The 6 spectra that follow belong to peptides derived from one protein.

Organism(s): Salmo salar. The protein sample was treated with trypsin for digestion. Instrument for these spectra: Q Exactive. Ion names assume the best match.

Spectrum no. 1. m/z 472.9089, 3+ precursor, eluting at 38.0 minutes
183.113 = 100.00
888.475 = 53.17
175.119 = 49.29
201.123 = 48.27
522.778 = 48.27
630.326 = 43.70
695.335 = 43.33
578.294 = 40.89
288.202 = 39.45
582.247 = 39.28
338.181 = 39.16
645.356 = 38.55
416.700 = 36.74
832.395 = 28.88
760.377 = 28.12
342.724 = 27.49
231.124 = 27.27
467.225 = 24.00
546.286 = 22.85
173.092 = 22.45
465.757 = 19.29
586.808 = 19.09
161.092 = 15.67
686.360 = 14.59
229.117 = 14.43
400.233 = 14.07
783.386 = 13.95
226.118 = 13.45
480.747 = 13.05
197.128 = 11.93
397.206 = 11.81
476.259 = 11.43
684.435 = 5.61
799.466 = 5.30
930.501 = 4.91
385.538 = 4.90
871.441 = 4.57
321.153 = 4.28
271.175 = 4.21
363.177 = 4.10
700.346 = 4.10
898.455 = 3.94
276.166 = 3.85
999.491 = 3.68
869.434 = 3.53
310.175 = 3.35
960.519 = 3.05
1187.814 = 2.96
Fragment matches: y1 (175.12) | y2 (338.18) | y3 (467.23) | y4 (582.25) | y5 (695.34) | y6 (832.40) | y6^2+ (416.70) | y7^2+ (480.75) | b2 (229.12) | y2-NH3 (321.15) | a2 (201.12)
Candidate: EVLDKHIDEYR (secure)

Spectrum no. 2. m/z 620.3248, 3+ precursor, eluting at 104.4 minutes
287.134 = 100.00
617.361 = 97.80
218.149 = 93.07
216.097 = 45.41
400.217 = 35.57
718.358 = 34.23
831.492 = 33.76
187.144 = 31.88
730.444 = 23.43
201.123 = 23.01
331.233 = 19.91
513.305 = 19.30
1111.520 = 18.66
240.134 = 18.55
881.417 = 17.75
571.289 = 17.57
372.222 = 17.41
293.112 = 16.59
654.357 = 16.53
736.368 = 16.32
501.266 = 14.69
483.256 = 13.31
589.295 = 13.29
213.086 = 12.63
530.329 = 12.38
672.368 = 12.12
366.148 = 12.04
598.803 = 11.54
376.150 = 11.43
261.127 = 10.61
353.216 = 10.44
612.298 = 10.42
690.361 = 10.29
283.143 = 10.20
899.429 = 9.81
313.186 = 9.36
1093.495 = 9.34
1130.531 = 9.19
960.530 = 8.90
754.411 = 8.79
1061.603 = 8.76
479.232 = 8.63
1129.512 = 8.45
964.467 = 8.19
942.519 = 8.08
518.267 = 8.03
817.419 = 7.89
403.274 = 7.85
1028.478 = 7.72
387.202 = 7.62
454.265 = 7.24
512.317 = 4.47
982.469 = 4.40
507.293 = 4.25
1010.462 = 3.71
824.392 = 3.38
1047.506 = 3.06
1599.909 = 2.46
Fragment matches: y2 (218.15) | y3 (331.23) | y5 (530.33) | y6 (617.36) | y7 (730.44) | y8 (831.49) | y9 (960.53) | b4 (518.27) | b5 (589.30) | b6 (736.37) | b7 (899.43) | b8 (1028.48) | b9 (1129.51) | y2-NH3 (201.12) | y5-NH3 (513.31) | y9-H2O (942.52) | b2-H2O (240.13) | b3-H2O (353.22) | b4-CH4SO (454.27) | b5-H2O (571.29) | b6-CH4SO (672.37) | b6-H2O (718.36) | b7-H2O (881.42) | b8-H2O (1010.46) | b9-H2O (1111.52) | internal SQ (216.10) | internal LM[+15.9949] (261.13) | internal SQA (287.13) | internal YE (293.11) | internal QAI (313.19) | internal M[+15.9949]AF (366.15) | internal ISQA (400.22) | internal LM[+15.9949]AF (479.23)
Candidate: EKLM[+15.9949]AFYETISQAIKA (secure)

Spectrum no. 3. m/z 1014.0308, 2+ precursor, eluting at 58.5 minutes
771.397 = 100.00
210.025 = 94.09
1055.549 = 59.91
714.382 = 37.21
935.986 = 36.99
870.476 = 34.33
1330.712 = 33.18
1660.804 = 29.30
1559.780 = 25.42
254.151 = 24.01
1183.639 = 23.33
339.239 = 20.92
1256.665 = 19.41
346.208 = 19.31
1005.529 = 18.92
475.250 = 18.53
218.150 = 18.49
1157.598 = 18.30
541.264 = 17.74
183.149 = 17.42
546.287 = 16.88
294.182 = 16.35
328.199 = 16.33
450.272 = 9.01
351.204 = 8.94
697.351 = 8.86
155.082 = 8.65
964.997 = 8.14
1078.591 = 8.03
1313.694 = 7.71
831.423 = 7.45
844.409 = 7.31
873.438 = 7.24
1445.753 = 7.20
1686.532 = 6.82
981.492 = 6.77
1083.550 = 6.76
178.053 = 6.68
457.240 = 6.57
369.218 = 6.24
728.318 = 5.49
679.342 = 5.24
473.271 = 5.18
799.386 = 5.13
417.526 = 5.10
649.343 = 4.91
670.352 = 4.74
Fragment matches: y2 (218.15) | y3 (346.21) | y4 (475.25) | y5 (546.29) | y7 (714.38) | y8 (771.40) | y9 (870.48) | y11 (1055.55) | y12 (1183.64) | y13 (1330.71) | y14 (1445.75) | y15 (1559.78) | y16 (1660.80) | y18^2+ (935.99) | b3 (254.15) | b7 (697.35) | b8 (844.41) | b11 (1157.60) | b12 (1256.67) | b13 (1313.69) | y3-H2O (328.20) | y4-H2O (457.24) | y10-NH3 (981.49) | b5-H2O (450.27) | b7-H2O (679.34) | parent-NH3^2+ (1005.53) | internal GP (155.08) | internal PLTND (541.26)
Candidate: VGPLTNDFKGQVGPAAEQAK (secure)

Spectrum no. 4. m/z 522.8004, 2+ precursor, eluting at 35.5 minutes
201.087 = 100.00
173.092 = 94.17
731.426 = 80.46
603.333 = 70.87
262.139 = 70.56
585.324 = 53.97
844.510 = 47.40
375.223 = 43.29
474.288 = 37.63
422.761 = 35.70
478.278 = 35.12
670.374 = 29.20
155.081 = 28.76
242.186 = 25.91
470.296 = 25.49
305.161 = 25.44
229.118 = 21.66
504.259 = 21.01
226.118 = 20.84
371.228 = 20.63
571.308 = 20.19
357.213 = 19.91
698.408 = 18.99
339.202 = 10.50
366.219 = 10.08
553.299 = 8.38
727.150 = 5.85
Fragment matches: y2 (262.14) | y3 (375.22) | y4 (474.29) | y5 (603.33) | y6 (731.43) | y6^2+ (366.22) | y7 (844.51) | y7^2+ (422.76) | b2 (201.09) | b5 (571.31) | b6 (670.37) | y3-H2O (357.21) | y5-H2O (585.32) | y8-H2O^2+ (478.28) | b5-H2O (553.30) | a2 (173.09) | internal EV (229.12) | internal LK (242.19) | internal ELK (371.23) | internal LKEV (470.30)
Candidate: AELKEVLDK (secure)

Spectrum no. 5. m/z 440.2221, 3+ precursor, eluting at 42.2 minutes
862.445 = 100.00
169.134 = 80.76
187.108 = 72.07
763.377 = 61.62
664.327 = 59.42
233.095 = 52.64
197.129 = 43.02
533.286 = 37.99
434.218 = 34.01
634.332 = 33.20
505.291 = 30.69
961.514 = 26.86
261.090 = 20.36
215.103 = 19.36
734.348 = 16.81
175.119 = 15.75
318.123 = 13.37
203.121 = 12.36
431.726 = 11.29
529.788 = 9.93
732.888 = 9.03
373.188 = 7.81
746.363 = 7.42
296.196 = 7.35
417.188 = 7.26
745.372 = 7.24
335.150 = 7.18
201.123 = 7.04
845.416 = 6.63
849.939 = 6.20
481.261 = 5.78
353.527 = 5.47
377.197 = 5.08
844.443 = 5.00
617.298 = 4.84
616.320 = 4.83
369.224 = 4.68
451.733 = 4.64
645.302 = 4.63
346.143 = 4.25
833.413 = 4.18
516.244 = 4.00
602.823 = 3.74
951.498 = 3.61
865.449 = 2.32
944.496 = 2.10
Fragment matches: y4 (505.29) | y5 (634.33) | y6 (763.38) | y7 (862.45) | y7^2+ (431.73) | y8 (961.51) | y8^2+ (481.26) | y9^2+ (529.79) | y9^3+ (353.53) | b2 (261.09) | y2-NH3 (201.12) | y5-H2O (616.32) | y6-H2O (745.37) | y6-H2O^2+ (373.19) | y7-H2O (844.44) | y7-NH3 (845.42) | y8-NH3 (944.50) | a2 (233.10) | parent-H2O^3+ (434.22) | internal PV-CO (169.13) | internal PV (197.13) | internal PVV (296.20) | internal EMR (417.19)
Candidate: MEPVVEEMRAK (secure)

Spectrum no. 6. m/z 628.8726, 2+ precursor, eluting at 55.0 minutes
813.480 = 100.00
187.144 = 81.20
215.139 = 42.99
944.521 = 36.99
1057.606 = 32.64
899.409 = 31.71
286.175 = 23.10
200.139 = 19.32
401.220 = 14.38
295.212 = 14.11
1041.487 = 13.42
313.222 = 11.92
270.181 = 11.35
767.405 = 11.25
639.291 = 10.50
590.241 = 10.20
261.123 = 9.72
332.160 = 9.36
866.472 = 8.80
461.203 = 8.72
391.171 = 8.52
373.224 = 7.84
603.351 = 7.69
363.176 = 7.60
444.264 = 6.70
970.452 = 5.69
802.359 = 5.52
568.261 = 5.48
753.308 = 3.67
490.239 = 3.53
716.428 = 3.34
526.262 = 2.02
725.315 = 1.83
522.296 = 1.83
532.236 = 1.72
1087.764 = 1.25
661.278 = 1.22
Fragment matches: y5 (603.35) | y6 (716.43) | y7 (813.48) | y8 (944.52) | y9 (1057.61) | b2 (200.14) | b3 (313.22) | b4 (444.26) | b3-H2O (295.21) | internal KLM (373.22)
Candidate: AKLMPIVETVR (secure)
Looks chimeric with: TLAAPYAEEYK (2+, m/z 628.31): b2 (215.14) | b3 (286.18) | y4 (568.26) | y6 (802.36) | y7 (899.41) | y8 (970.45) | y9 (1041.49)

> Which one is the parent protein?
Apolipoprotein A-I (APOA1, B5XBH3).

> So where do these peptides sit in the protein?
AELKEVLDK (122-130), EVLDKHIDEYR (126-136), MEPVVEEMRAK (161-171), AKLMPIVETVR (181-191), VGPLTNDFKGQVGPAAEQAK (227-246), EKLMAFYETISQAIKA (247-262).

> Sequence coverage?
Sequence coverage: 73/262 residues, 28%.